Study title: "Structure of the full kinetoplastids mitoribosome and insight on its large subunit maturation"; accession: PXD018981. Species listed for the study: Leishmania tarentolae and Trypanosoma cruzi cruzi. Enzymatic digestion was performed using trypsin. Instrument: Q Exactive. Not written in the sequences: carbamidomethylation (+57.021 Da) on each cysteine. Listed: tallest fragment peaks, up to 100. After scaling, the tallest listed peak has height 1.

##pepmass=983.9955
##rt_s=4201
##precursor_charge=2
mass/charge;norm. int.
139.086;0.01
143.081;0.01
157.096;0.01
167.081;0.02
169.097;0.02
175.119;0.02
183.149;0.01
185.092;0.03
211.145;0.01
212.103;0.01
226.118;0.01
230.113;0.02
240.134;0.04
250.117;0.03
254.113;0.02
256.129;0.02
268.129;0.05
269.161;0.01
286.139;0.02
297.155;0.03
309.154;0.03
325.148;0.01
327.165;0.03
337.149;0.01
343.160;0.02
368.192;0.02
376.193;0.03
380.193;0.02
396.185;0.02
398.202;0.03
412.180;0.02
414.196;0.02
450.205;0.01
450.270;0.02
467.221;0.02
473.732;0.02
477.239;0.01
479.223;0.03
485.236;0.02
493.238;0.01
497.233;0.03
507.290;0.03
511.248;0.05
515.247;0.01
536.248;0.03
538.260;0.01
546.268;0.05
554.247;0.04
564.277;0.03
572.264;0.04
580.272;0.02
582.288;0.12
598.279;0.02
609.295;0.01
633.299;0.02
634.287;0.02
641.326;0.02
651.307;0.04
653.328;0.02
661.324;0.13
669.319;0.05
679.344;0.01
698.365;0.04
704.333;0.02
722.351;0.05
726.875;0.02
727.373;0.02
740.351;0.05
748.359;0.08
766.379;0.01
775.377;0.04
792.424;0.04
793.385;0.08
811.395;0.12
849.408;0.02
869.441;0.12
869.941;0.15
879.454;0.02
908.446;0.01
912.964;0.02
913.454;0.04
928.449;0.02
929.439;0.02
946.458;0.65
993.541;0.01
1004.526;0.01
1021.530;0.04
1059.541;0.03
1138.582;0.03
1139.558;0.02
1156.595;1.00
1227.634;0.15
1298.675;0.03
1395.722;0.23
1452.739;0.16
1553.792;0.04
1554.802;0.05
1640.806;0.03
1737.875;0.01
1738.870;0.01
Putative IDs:
  AASPSTGPAAPIPTSPSTSGGR | secure
PTMs: none; Elemental formula: C82H135N25O31; Precursor error: +0.4 ppm; Intensity explained: 84%; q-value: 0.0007; Measured neutral mass: 1965.976 Da; Termini: one end was not made by the enzyme
Annotated peaks:
y1 +R: 175.12
y4 +SGG: 376.19
y5 +T: 477.24
y6 +S: 564.28
y7 +P: 661.32
y8 +S: 748.36
y9 +T: 849.41
y10 +P: 946.46
y11 +I: 1059.54
y12 +P: 1156.60
y13 +A: 1227.63
y14 +A: 1298.68
y15 +P: 1395.72
y15^2: 698.37
y16 +G: 1452.74
y16^2: 726.88
y17 +T: 1553.79
y18 +S: 1640.81
y19 +P: 1737.88
y19^2: 869.44
y20^2 +S: 912.96
b2 +AA: 143.08
b3 +S: 230.11
b4 +P: 327.17
b5 +S: 414.20
b6 +T: 515.25
b7 +G: 572.26
b8 +P: 669.32
b9 +A: 740.35
b10 +A: 811.40
b11 +P: 908.45
b12 +I: 1021.53
y6-H2O: 546.27
y10-H2O: 928.45
y10-NH3: 929.44
y12-H2O: 1138.58
y12-NH3: 1139.56
y14-NH3^2: 641.33
b3-H2O: 212.10
b4-H2O: 309.15
b5-H2O: 396.19
b6-H2O: 497.23
b8-H2O: 651.31
b9-H2O: 722.35
b10-H2O: 793.39
a12: 993.54
internal-SP-CO: 157.10
internal-SP-H2O: 167.08
internal-PA: 169.10
internal-PI-CO: 183.15
internal-SP: 185.09
internal-PI: 211.15
internal-GPA: 226.12
internal-PAA: 240.13
internal-ASP: 256.13
internal-PST-H2O: 268.13
internal-PST: 286.14
internal-GPAA: 297.16
internal-ASPS: 343.16
internal-PAAPI: 450.27
internal-PSTGPA: 511.25
y16^2 M+1: 727.37
y19^2 M+1: 869.94
y17 M+1: 1554.80
y19 M+1: 1738.87